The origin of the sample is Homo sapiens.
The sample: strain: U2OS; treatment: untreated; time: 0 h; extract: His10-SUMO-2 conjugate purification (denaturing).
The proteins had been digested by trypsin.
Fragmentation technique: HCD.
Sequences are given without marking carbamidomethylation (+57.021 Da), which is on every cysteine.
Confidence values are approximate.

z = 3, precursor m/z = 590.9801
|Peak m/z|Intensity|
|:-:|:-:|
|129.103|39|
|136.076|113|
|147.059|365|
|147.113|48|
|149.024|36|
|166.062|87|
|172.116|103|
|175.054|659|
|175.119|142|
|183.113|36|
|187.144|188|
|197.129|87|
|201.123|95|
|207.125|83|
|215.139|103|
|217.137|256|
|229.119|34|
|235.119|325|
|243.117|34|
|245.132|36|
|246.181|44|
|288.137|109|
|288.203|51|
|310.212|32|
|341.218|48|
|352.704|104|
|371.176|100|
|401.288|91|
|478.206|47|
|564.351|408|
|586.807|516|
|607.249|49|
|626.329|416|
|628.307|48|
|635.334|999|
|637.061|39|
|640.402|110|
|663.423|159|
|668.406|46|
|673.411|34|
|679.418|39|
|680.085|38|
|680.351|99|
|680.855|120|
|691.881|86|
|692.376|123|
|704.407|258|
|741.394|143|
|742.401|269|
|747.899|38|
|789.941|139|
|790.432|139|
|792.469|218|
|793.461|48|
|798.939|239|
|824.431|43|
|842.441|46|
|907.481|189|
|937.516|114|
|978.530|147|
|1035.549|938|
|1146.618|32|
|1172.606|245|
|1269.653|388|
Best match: (carb)-MLTLPHGADEVYILR (confidence 0.99)
Chemical formula: C79H127N21O23S
Calculated mass: 1769.9134 Da
Precursor neutral mass: 1769.918 Da
Residues the ladder does not order: none
Ions assigned:
imm(Y) 136.076
a1 147.059
b1 175.054
y1 175.119
int. LT-CO 187.144
int. LT-H2O 197.129
int. EV-CO 201.123
int. PH-CO 207.125
int. LT 215.139
int. EV 229.119
int. PH 235.119
b2 288.137
y2 288.203
b3-H2O 371.176
y3 401.288
int. PHGAD 478.206
y4 564.351
y10++ 586.807
int. PHGADE 607.249
y11-H2O++ 626.329
y11++ 635.334
y5 663.423
y12++ 691.881
y12++ isotope 692.376
y13++ 742.401
y14-H2O++ 789.941
y14-NH3++ 790.432
y6 792.469
y14++ 798.939
y7 907.481
y8 978.530
y9 1035.549
y10 1172.606
y11 1269.653